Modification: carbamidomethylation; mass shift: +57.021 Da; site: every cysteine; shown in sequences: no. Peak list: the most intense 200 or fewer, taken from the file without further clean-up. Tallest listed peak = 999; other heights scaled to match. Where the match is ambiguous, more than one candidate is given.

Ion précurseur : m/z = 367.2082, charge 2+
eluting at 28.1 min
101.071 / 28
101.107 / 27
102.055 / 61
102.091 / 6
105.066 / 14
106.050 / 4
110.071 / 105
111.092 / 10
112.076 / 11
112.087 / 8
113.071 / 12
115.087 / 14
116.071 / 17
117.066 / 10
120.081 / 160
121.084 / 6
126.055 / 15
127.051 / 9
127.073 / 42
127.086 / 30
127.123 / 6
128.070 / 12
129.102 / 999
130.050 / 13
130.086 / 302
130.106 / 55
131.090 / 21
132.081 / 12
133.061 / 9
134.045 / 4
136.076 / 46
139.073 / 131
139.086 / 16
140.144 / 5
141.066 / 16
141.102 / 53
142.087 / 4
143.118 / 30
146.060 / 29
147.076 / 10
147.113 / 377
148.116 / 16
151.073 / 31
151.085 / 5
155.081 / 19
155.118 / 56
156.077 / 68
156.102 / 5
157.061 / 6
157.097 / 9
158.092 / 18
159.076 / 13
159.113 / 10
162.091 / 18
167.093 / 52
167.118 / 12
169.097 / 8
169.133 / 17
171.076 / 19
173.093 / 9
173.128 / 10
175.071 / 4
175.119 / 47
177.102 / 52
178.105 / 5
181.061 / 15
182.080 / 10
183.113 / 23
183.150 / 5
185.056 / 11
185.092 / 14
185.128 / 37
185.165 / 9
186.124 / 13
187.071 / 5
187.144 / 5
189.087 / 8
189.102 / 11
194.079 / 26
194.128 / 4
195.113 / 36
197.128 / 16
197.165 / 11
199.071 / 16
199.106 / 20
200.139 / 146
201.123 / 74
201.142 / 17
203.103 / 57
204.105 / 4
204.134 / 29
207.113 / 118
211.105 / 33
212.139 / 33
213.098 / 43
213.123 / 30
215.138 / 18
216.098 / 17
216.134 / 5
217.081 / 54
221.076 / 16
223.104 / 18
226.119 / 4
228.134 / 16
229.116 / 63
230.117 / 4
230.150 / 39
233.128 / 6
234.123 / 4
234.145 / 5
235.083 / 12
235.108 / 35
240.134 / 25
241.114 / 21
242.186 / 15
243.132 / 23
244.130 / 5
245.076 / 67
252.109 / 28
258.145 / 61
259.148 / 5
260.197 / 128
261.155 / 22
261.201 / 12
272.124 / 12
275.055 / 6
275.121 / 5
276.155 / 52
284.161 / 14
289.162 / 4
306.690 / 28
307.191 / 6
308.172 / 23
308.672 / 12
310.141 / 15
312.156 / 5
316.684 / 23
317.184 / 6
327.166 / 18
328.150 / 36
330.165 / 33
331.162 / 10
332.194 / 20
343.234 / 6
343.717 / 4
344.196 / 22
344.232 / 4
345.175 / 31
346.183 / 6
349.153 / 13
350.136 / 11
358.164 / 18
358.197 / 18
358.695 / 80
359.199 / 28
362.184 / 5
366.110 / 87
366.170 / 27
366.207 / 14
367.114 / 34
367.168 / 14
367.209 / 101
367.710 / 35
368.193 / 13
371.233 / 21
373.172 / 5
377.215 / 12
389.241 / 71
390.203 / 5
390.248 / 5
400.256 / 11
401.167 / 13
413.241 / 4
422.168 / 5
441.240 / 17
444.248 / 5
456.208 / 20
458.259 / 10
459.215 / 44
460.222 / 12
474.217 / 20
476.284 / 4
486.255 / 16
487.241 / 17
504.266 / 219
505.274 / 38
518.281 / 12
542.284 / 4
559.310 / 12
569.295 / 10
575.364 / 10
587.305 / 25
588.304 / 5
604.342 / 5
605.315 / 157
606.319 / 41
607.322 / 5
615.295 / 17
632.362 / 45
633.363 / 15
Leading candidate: TGVSLEK (probable, 90%)
Chemical formula: C31H56N8O12
Matched intensity: 40%
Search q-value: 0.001
Measured neutral mass: 732.402 Da
Order taken from the database: none
Peak labels:
| m/z | ion |
|---|---|
| 101.107 | imm(K) |
| 102.055 | imm(E) |
| 129.102 | y_1-H2O |
| 130.086 | y_1-NH3 |
| 130.106 | y_1-H2O iso1 |
| 131.090 | y_1-NH3 iso1 |
| 141.066 | b_2-H2O |
| 147.113 | y_1 |
| 148.116 | y_1 iso1 |
| 159.076 | b_2 |
| 226.119 | GVS-H2O internal |
| 230.150 | a_3 |
| 240.134 | b_3-H2O |
| 244.130 | GVS internal |
| 258.145 | b_3 |
| 259.148 | b_3 iso1 |
| 276.155 | y_2 |
| 308.172 | y_6-NH3²⁺ |
| 308.672 | y_6-NH3²⁺ iso1 |
| 312.156 | SLE-H2O internal |
| 316.684 | y_6²⁺ |
| 317.184 | a_4 |
| 327.166 | b_4-H2O |
| 330.165 | SLE internal |
| 345.175 | b_4 |
| 358.197 | precursor-H2O²⁺ |
| 358.695 | precursor-NH3²⁺ |
| 359.199 | precursor-NH3²⁺ iso1 |
| 367.209 | precursor²⁺ |
| 367.710 | precursor²⁺ iso1 |
| 371.233 | y_3-H2O |
| 389.241 | y_3 |
| 390.248 | y_3 iso1 |
| 458.259 | b_5 |
| 559.310 | a_6 |
| 569.295 | b_6-H2O |
| 587.305 | b_6 |
| 588.304 | b_6 iso1 |
| 632.362 | y_6 |
| 633.363 | y_6 iso1 |

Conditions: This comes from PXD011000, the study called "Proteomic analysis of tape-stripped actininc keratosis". Species sampled: Homo sapiens. Conditions of this sample: material: skin stratum corneum (tape strip); clinical group: actinic keratosis lesion. Digestion: trypsin. Fragmentation by HCD; spectra measured on Q Exactive.